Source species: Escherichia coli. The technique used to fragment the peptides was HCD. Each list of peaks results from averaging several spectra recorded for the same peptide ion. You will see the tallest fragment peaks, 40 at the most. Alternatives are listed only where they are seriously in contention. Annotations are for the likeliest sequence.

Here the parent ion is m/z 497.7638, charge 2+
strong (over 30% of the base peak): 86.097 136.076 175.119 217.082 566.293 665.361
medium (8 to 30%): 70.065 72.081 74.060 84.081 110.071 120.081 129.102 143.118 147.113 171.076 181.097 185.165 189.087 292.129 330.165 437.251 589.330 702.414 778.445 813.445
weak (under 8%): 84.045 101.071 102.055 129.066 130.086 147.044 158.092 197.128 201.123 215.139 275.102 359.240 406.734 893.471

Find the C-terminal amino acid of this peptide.
Arginine, R.

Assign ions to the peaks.
175.119 -> y1 | 437.251 -> y3 | 566.293 -> y4 | 665.361 -> y5 | 778.445 -> y6 | 893.471 -> y7 | 217.082 -> b2 | 330.165 -> b3 | 158.092 -> y1-NH3 | 74.060 -> a1 | 189.087 -> a2 | 72.081 -> immonium V | 84.045 -> immonium E-H2O | 86.097 -> immonium L/I | 102.055 -> immonium E | 136.076 -> immonium Y

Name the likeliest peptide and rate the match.
TDIVEYVR
Certainty: 99%
Other possibilities: none

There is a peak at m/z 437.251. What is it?
The annotation at m/z 437.251 is y3, which stands for the last 3 residues (YVR), charge 1+.

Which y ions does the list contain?
y1, y3, y4, y5, y6 and y7.

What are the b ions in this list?
b2 and b3.

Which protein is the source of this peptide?
Prophage bactoprenol glucosyl transferase homolog (yfdH, P77293), residues 188 to 195.